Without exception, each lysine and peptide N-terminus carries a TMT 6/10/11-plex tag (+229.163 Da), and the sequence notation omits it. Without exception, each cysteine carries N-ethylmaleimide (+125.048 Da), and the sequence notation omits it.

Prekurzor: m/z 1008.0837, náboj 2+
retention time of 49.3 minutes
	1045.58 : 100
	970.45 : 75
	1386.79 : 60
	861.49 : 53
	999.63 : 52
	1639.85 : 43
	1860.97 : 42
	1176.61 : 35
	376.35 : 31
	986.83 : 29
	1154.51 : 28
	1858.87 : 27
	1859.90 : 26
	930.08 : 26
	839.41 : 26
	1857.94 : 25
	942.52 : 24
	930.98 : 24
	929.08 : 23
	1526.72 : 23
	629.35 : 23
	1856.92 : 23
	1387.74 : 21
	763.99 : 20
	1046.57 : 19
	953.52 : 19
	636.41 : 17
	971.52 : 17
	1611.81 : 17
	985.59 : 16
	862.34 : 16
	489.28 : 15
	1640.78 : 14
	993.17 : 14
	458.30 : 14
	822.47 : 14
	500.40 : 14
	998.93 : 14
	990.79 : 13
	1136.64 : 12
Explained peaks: 376.35 [y1]; 489.28 [y2]; 636.41 [y3]; 861.49 [y5]; 1045.58 [y7]; 1176.61 [y8]; 1386.79 [y10]; 500.40 [b2]; 629.35 [b3]; 839.41 [b5]; 970.45 [b6]; 1154.51 [b8]; 1526.72 [b11]; 763.99 [b11++]; 1639.85 [b12]; 822.47 [b5-NH3]; 953.52 [b6-NH3]; 1136.64 [b8-H2O]; 942.52 [a6]; 1611.81 [a12]; 998.93 [prec-H2O++]; 862.34 [y5 iso1]; 971.52 [b6 iso1]; 1046.57 [y7 iso1]; 1387.74 [y10 iso1]; 1640.78 [b12 iso1]
Sequence: NREPLMPSPQFIK (prob. 0.99)
Modifications: only the fixed ones; Calculated monoisotopic mass: 2014.1439 Da; Mass error: +4.4 ppm; Cleavages seen: 8 of 12; Stretches of unproven order: N1-R2, P4-L5, P7-S8, P9-Q10

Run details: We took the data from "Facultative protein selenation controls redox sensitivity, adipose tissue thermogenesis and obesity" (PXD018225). Sample species: Mus musculus. The protein sample was treated with trypsin for digestion. Setup: LTQ Orbitrap Velos, CID. Fragment masses are of low resolution, good to about 0.5 m/z.